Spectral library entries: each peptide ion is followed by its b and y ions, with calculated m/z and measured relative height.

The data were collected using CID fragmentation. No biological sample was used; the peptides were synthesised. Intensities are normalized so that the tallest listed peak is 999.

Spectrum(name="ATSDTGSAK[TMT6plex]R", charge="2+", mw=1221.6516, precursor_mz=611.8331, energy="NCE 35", mz_values=np.array([175.119, 374.237, 375.151, 424.761, 482.275, 524.777, 525.791, 532.377, 533.220, 576.315, 620.252, 690.446, 691.289, 747.467, 848.515, 1048.547, 1050.574]), intensity_values=np.array([40, 20, 20, 999, 40, 10, 40, 20, 10, 90, 40, 20, 10, 30, 20, 210, 60]), annotation=["y1+", "y5++", "b4+", "y6++", "y7++", "b9++", "y8++", "y2+", "b6+", "y9++", "b7+", "y4+", "b8+", "y5+", "y6+", "b9+", "y8+"])

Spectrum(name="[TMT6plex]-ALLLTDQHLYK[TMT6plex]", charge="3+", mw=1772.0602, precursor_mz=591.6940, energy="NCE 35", mz_values=np.array([301.207, 376.276, 395.245, 414.291, 459.274, 516.787, 527.375, 539.339, 561.329, 567.311, 617.871, 623.853, 640.460, 652.423, 680.395, 699.403, 736.937, 741.507, 789.482, 856.534, 984.593]), intensity_values=np.array([20, 210, 110, 30, 90, 20, 70, 999, 649, 30, 370, 20, 100, 509, 20, 100, 10, 60, 60, 450, 340]), annotation=["b1+", "y1+", "y4++", "b2+", "y5++", "y6++", "b3+", "y2+", "b8++", "y7++", "b9++", "y8++", "b4+", "y3+", "y9++", "b10++", "y10++", "b5+", "y4+", "b6+", "b7+"])

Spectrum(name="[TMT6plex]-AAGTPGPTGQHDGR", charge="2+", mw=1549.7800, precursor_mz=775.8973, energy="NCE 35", mz_values=np.array([232.140, 301.207, 347.167, 372.244, 385.681, 429.266, 462.718, 484.226, 511.244, 530.314, 561.768, 612.285, 625.797, 669.306, 684.388, 688.841, 867.407, 882.488, 924.428, 939.510, 1021.481, 1067.568, 1122.529, 1179.550, 1204.627, 1250.587, 1319.654, 1376.676]), intensity_values=np.array([400, 309, 54, 272, 18, 363, 18, 127, 91, 999, 18, 54, 54, 127, 127, 36, 54, 36, 109, 36, 799, 54, 54, 127, 18, 91, 127, 36]), annotation=["y2+", "b1+", "y3+", "b2+", "y7++", "b3+", "y9++", "y4+", "y10++", "b4+", "y11++", "y5+", "y13++", "y6+", "b6+", "b13++", "y8+", "b8+", "y9+", "b9+", "y10+", "b10+", "y11+", "y12+", "b11+", "y13+", "b12+", "b13+"])

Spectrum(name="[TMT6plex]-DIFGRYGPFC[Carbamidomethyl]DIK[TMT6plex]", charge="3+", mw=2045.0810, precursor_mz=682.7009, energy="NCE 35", mz_values=np.array([345.197, 376.276, 409.740, 456.247, 458.281, 489.360, 491.271, 504.773, 519.782, 533.284, 568.309, 604.387, 605.350, 614.815, 641.843, 662.371, 692.866, 721.858, 764.417, 779.372, 794.911, 835.914, 851.453, 911.486, 981.536, 1008.539, 1038.557, 1065.560, 1228.623, 1557.736]), intensity_values=np.array([130, 210, 60, 20, 70, 529, 60, 60, 60, 30, 20, 110, 130, 10, 40, 160, 20, 130, 120, 999, 160, 90, 380, 50, 10, 30, 10, 30, 30, 10]), annotation=["b1+", "y1+", "b5++", "y5++", "b2+", "y2+", "b6++", "y6++", "b7++", "y7++", "b8++", "y3+", "b3+", "y8++", "b9++", "b4+", "y9++", "b10++", "y4+", "b11++", "y11++", "b12++", "y12++", "y5+", "b6+", "y6+", "b7+", "y7+", "y8+", "b11+"])

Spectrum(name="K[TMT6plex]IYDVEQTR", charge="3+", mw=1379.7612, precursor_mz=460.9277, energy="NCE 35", mz_values=np.array([175.119, 236.178, 267.138, 276.167, 316.672, 317.710, 374.185, 375.223, 404.225, 424.758, 471.349, 489.279, 512.259, 533.268, 553.308, 603.832, 632.336, 634.413, 747.363, 749.440, 848.508, 910.427]), intensity_values=np.array([101, 20, 50, 172, 262, 131, 424, 484, 434, 747, 989, 474, 20, 999, 212, 172, 383, 262, 363, 282, 50, 40]), annotation=["y1+", "b2++", "y4++", "y2+", "y5++", "b3++", "y6++", "b4++", "y3+", "b5++", "b2+", "b6++", "y8++", "y4+", "b7++", "b8++", "y5+", "b3+", "y6+", "b4+", "b5+", "y7+"])

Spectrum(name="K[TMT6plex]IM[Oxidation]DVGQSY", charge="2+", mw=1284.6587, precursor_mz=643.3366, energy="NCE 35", mz_values=np.array([269.113, 367.209, 397.172, 416.744, 445.254, 454.193, 471.349, 509.284, 553.262, 618.385, 668.289, 733.412, 815.324, 832.480, 889.501, 1017.560]), intensity_values=np.array([120, 50, 30, 90, 90, 180, 80, 300, 999, 100, 40, 90, 40, 529, 100, 180]), annotation=["y2+", "b4++", "y3+", "b5++", "b6++", "y4+", "b2+", "b7++", "y5+", "b3+", "y6+", "b4+", "y7+", "b5+", "b6+", "b7+"])

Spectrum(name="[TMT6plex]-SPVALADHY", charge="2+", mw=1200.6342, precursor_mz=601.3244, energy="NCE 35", mz_values=np.array([253.106, 317.202, 319.140, 434.167, 505.204, 510.787, 513.323, 584.361, 618.288, 689.325, 697.445, 768.482, 883.509, 885.446]), intensity_values=np.array([40, 60, 240, 90, 80, 899, 70, 170, 40, 40, 220, 250, 999, 90]), annotation=["y4++", "b1+", "y2+", "y3+", "y4+", "b8++", "b3+", "b4+", "y5+", "y6+", "b5+", "b6+", "b7+", "y8+"])

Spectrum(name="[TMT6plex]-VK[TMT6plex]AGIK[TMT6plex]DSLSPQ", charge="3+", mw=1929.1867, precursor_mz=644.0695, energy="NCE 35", mz_values=np.array([244.129, 329.239, 331.161, 343.752, 379.270, 407.781, 464.323, 531.277, 622.856, 686.497, 700.466, 743.982, 757.534, 800.524, 801.485, 814.555, 844.040, 927.639, 1003.562]), intensity_values=np.array([210, 39, 39, 26, 26, 39, 53, 26, 53, 26, 447, 171, 39, 526, 158, 13, 999, 13, 39]), annotation=["y2+", "b1+", "y3+", "b2++", "b3++", "b4++", "b5++", "y5+", "y10++", "b2+", "b7++", "b8++", "b3+", "b9++", "y11++", "b4+", "b10++", "b5+", "y7+"])

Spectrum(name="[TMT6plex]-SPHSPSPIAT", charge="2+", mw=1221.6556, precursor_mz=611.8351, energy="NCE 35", mz_values=np.array([317.202, 401.239, 411.719, 460.245, 516.787, 551.314, 552.306, 585.324, 638.346, 672.356, 822.431, 906.468]), intensity_values=np.array([20, 70, 80, 20, 549, 130, 999, 90, 170, 50, 140, 10]), annotation=["b1+", "y4+", "b6++", "b7++", "b8++", "b3+", "b9++", "y6+", "b4+", "y7+", "b6+", "y9+"])

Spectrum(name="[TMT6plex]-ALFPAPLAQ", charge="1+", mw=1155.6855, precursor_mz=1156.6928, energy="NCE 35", mz_values=np.array([414.291, 428.250, 499.287, 561.360, 596.340, 658.413, 729.450, 743.409, 826.502, 856.493, 939.586, 1010.624]), intensity_values=np.array([250, 160, 10, 829, 300, 100, 819, 190, 20, 60, 470, 999]), annotation=["b2+", "y4+", "y5+", "b3+", "y6+", "b4+", "b5+", "y7+", "b6+", "y8+", "b7+", "b8+"])

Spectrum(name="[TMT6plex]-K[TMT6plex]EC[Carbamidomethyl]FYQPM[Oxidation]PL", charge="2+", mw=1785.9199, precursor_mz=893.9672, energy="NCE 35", mz_values=np.array([473.243, 587.428, 593.820, 657.849, 706.376, 716.471, 779.894, 828.420, 876.501, 1023.570, 1186.633, 1314.692, 1558.780]), intensity_values=np.array([120, 10, 20, 470, 60, 40, 999, 70, 80, 50, 120, 749, 30]), annotation=["y4+", "b1+", "b5++", "b6++", "b7++", "b2+", "b8++", "b9++", "b3+", "b4+", "b5+", "b6+", "b8+"])

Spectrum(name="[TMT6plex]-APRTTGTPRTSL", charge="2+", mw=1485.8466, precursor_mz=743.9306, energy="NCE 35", mz_values=np.array([301.207, 554.361, 573.336, 584.343, 593.831, 634.867, 655.409, 678.383, 731.405, 832.452, 914.526, 933.500, 1186.654]), intensity_values=np.array([158, 131, 158, 368, 184, 79, 26, 999, 53, 79, 105, 158, 53]), annotation=["b1+", "b3+", "y5+", "b9++", "y11++", "b10++", "b4+", "b11++", "y7+", "y8+", "b7+", "y9+", "y11+"])